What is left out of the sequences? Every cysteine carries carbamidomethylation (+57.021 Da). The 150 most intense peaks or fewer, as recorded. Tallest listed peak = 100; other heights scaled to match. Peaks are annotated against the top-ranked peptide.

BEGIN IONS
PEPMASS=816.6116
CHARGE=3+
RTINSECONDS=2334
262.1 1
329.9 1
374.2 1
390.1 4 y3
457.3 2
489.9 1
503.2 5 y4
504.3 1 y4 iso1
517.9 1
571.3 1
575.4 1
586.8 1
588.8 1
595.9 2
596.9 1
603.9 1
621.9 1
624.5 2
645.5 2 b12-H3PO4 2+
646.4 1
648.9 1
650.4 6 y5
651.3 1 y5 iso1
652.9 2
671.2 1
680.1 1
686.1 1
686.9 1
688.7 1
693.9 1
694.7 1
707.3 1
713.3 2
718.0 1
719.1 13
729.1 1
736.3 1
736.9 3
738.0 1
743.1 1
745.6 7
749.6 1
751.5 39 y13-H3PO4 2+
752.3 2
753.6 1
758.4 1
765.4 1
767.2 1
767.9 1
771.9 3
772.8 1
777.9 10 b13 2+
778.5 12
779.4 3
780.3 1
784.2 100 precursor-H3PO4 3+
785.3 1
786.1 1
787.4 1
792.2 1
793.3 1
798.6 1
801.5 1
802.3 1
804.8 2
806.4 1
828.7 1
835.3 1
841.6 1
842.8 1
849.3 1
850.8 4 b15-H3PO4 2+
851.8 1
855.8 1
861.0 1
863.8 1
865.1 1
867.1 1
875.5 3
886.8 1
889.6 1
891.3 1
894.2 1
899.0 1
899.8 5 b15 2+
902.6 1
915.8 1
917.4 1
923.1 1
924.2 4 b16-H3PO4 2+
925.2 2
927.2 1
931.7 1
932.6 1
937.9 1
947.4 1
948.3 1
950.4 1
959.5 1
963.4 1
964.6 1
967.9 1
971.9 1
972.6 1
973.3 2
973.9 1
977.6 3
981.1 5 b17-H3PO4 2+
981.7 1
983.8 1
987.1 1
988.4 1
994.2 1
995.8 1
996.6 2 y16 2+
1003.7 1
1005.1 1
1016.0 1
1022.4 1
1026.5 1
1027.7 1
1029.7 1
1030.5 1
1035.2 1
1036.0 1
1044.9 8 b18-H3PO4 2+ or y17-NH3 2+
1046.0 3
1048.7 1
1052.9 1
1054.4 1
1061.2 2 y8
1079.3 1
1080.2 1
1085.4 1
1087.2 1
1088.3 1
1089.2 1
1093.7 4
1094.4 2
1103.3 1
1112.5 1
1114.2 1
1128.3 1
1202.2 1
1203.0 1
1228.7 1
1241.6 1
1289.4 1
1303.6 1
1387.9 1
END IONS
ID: SRVNS[Phospho]S[Phospho]GES[Phospho]GGES[Phospho]DEFLQSR
P(correct): 0.60
Other candidates: S[Phospho]RVNS[Phospho]S[Phospho]GESGGES[Phospho]DEFLQSR (0.15); S[Phospho]RVNSS[Phospho]GES[Phospho]GGES[Phospho]DEFLQSR (0.10); S[Phospho]RVNS[Phospho]SGES[Phospho]GGES[Phospho]DEFLQSR (0.10)
The fragments leave the site open.
Source protein: Eukaryotic translation initiation factor 5B (Eif5b, Q05D44) | Residues: 179-198 | Neutral mass: 2446.813 Da

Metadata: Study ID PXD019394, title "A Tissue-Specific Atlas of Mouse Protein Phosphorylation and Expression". The sample analysed here came from Mus musculus. Conditions of this sample: run type: fraction series; material: testis; extract: phosphopeptides, SCX-IMAC enrichment; fraction: 2. The digesting enzyme was trypsin. These are CID spectra acquired on LTQ Orbitrap. MS2 resolution: low (0.5 m/z tolerance).